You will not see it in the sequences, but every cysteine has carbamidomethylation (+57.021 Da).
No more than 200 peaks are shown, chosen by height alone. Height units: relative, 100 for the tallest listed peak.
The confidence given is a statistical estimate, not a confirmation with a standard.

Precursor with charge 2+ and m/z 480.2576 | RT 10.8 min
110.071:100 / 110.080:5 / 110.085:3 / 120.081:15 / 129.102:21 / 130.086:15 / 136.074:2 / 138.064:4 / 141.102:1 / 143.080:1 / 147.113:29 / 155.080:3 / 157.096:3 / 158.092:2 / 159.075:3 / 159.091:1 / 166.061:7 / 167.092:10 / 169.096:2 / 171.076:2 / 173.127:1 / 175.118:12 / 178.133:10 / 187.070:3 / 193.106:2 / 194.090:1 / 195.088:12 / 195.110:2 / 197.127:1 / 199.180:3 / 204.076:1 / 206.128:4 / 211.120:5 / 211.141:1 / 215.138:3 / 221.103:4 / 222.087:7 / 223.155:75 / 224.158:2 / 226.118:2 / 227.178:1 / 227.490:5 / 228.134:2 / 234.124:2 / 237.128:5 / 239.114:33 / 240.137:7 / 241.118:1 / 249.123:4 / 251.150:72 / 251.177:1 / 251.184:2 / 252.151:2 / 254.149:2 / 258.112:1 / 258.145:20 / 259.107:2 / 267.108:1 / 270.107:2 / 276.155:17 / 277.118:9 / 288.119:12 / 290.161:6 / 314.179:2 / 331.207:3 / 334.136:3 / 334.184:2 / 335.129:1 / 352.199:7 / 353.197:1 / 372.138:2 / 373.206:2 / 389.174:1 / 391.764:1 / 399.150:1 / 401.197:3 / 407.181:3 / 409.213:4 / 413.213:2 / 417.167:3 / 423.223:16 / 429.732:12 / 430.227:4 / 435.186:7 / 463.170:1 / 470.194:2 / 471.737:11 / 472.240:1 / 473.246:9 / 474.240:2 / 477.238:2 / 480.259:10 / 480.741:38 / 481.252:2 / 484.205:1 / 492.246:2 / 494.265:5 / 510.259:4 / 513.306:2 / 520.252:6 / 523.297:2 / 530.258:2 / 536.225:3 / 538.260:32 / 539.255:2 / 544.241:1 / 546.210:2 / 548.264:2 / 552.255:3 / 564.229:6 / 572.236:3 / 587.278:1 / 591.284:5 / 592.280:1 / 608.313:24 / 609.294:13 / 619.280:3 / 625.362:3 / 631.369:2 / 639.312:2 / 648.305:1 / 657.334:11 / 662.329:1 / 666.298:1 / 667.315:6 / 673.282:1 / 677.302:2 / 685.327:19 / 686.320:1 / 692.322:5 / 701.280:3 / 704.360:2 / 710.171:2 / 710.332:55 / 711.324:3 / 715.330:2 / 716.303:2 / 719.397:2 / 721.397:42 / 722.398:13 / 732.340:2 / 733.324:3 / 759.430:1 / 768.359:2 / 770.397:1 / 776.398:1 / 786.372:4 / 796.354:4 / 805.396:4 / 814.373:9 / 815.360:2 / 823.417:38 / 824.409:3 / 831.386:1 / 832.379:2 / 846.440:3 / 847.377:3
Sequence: THINYGVR [confident]
Monoisotopic mass: 958.4985 Da
Precursor mass error: +2.3 ppm
Explained intensity: 26%
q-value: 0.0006
Neutral mass: 958.501 Da
Residues whose order the peaks leave open: none
Ion assignments: 175.12 y1; 331.21 y3; 494.27 y4; 608.31 y5; 721.40 y6; 429.73 y7++; 239.11 b2; 352.20 b3; 686.32 b6; 158.09 y1-NH3; 314.18 y3-NH3; 477.24 y4-NH3; 591.28 y5-NH3; 704.36 y6-NH3; 221.10 b2-H2O; 334.18 b3-H2O; 768.36 b7-NH3; 211.12 a2; 471.74 precursor-NH3++; 480.26 precursor++; 110.07 imm(H); 136.07 imm(Y); 472.24 precursor-NH3++ isotope; 722.40 y6 isotope
Probable co-eluting peptide: HLTGEFEK, 2+, precursor 480.74. Ions: 147.11 y1; 251.15 b2; 276.16 y2; 423.22 y3; 538.26 b5; 685.33 b6; 710.33 y6; 814.37 b7; 823.42 y7

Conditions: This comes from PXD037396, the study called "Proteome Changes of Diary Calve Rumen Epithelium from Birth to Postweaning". The sample was taken from Bos taurus. Experimental condition: strain: Holstein; material: rumen epithelium. Enzymatic digestion was performed using trypsin. Instrument and fragmentation method: Q Exactive HF, HCD.